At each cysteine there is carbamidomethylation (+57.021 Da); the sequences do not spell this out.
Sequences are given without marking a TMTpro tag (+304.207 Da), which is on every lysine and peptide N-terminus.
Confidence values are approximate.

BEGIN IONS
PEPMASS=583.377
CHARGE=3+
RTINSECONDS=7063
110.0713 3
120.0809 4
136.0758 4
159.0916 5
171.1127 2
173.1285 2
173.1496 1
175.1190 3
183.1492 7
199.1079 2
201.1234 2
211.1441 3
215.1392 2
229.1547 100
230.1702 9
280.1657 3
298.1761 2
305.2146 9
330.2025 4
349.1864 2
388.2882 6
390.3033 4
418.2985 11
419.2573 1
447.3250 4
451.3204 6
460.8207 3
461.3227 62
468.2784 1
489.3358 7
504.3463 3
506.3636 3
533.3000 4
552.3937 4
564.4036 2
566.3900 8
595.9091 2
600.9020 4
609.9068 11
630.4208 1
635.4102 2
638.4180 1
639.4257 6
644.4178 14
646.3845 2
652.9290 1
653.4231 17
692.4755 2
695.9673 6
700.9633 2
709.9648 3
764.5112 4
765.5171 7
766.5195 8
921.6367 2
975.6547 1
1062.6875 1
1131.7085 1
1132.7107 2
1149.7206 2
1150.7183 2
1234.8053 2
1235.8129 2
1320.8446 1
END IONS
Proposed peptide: LAKPLSSLTPL
Conf.: low, 50%
Competing matches: IAKPLSSLTPL, low, 50%
The sequence fits with Ile and with Leu.
Precursor neutral mass: 1747.109 Da
What each peak is for the leading candidate: 229.1547 [y2], 461.3227 [b3^2], 653.4231 [b7^2], 644.4178 [b7-18^2], 609.9068 [b6^2], 418.2985 [b1], 305.2146 [intact tag], 566.3900 [b5^2], 489.3358 [b2], 330.2025 [y3], 600.9020 [b6-18^2], 390.3033 [a1], 280.1657 [int(PLS-18)], 709.9648 [b8^2], 211.1441 [y2-18], 504.3463 [int(AK)], 215.1392 [int(LT)], 199.1079 [int(TP)], 700.9633 [b8-18^2], 921.6367 [b3], 171.1127 [int(TP-28)], 173.1285 [int(LS-28)], 298.1761 [int(PLS)], 201.1234 [int(LS)]

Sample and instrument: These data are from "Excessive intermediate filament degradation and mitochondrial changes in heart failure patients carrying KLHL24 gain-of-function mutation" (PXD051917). The specimen is from Homo sapiens. Protease used: trypsin. Instrument = Orbitrap Exploris 480; fragmentation = HCD.